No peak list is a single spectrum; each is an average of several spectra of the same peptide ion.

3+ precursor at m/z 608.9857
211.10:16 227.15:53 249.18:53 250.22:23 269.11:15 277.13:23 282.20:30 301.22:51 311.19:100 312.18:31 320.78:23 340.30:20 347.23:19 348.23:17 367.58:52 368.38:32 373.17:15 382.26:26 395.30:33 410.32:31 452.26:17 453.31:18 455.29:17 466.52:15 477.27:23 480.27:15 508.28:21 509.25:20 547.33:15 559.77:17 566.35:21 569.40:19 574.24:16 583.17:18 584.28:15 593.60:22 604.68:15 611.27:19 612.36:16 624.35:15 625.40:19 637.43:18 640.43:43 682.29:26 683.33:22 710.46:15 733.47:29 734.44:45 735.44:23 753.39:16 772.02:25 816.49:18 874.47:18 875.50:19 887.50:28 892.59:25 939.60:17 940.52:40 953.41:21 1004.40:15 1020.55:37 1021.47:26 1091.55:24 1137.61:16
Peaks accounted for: y2 +AH 227.15, y3 +I 340.30, y4 +I 453.31, y5 +L 566.35, y6 +A 637.43, y7 +P 734.44, y11++ 593.60, b3 +Q(-17.03)AQ 311.19, b4 +V 410.32, b6 +VM 640.43, b8 +HD 892.59, b9 +Q 1020.55, b10 +A 1091.55, b8-H2O 874.47, a4 382.26, y7 isotope 735.44, b9 isotope 1021.47
Matches:
1. Q(-17.03)AQVVMHDQAPALIIAH (99%)
Mods: cyclisation to pyroglutamate on Q1; Formula: C81H129N23O23S; Theoretical neutral mass: 1823.9352 Da; Explained intensity: 34%; Protein match: Dipeptide-binding protein (dppA, P23847); Organism: Escherichia coli

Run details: The sample was prepared from Escherichia coli. Dissociation method: HCD. Fragment m/z values are accurate only to about 0.5.